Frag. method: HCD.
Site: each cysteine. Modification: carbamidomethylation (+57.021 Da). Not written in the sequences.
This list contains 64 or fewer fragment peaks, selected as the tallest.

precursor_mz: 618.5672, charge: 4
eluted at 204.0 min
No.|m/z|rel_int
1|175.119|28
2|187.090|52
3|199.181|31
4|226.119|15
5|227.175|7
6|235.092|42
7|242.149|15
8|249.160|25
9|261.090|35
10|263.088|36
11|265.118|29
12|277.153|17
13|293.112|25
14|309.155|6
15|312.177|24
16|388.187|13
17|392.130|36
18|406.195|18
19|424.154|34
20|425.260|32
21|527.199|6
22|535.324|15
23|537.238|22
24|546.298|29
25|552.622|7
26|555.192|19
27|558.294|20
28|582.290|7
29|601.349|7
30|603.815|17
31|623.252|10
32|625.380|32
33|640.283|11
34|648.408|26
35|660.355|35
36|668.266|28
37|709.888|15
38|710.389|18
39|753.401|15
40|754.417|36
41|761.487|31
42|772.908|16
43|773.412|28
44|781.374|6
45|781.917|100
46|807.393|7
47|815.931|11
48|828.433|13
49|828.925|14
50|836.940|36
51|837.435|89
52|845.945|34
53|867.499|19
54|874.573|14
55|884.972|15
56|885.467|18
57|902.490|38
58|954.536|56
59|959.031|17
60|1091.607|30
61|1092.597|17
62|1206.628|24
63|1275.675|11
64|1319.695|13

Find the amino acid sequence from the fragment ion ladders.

The 4+ precursor ion, m/z 618.5672, has neutral mass 2470.240 Da.

We read the y series from the C-terminus, starting from water plus a proton (19.018):
y1 175.119: +156.101 = R
y2 312.177: +137.058 = H
y3 425.260: +113.083 = L/I
y5 625.380: +200.120 = possibly L/I + S, or T + V
y6 754.417: +129.037 = E
y7 867.499: +113.082 = L/I
y8 954.536: +87.037 = S
y9 1091.607: +137.071 = H
y10 1206.628: +115.021 = D
y11 1319.695: +113.067 = L/I
Gap between the last y ion and the whole peptide (MH+): 1151.55 = a gap, not read here

From the N-terminus, the b series, with one proton (1.007) as its origin:
b2 263.088: +262.081 = possibly D + F, or D + M(+15.99), or M + M
b3 392.130: +129.042 = E
b4 555.192: +163.062 = Y
b5 668.266: +113.074 = L/I

The complement of y 1319.695 lies 484.29 from b 668.266: a gap, not read here

Putting the steps together: [gap 262.081]EYL[gap 484.29]LDHSLE[gap 200.120]LHR. This is not a full sequence. Read L as L or I.

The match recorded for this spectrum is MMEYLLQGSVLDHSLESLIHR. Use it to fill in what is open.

MM weighs 262.081, for the gap of 262.081.
LQGSV weighs 484.265, for the gap of 484.29.
SL weighs 200.116, for the gap of 200.120.
Whole peptide: calculated 2470.235 Da, measured 2470.240.

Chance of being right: 99%
Marked peaks: 175.12 (y1); 199.18 (LL-CO internal); 227.18 (LL internal); 235.09 (a2); 242.15 (LQ internal); 249.16 (YL-CO internal); 261.09 (ME internal); 263.09 (b2); 265.12 (EY-CO internal); 277.15 (YL internal); 293.11 (EY internal); 312.18 (y2); 388.19 (EYL-H2O internal); 392.13 (b3); 406.20 (EYL internal); 424.15 (MEY internal); 425.26 (y3); 527.20 (a4); 537.24 (MEYL internal); 546.30 (y9 2+); 555.19 (b4); 603.82 (y10 2+); 625.38 (y5); 640.28 (a5); 660.36 (y11 2+); 668.27 (b5); 709.89 (y12 2+); 710.39 (y12 2+ M+1); 753.40 (y13 2+); 754.42 (y6); 772.91 (y14-H2O 2+); 773.41 (y14-NH3 2+); 781.37 (b6); 781.92 (y14 2+); 836.94 (y15-H2O 2+); 837.44 (y15-NH3 2+); 845.95 (y15 2+); 867.50 (y7); 902.49 (y16 2+); 954.54 (y8); 959.03 (y17 2+); 1091.61 (y9); 1206.63 (y10); 1319.70 (y11)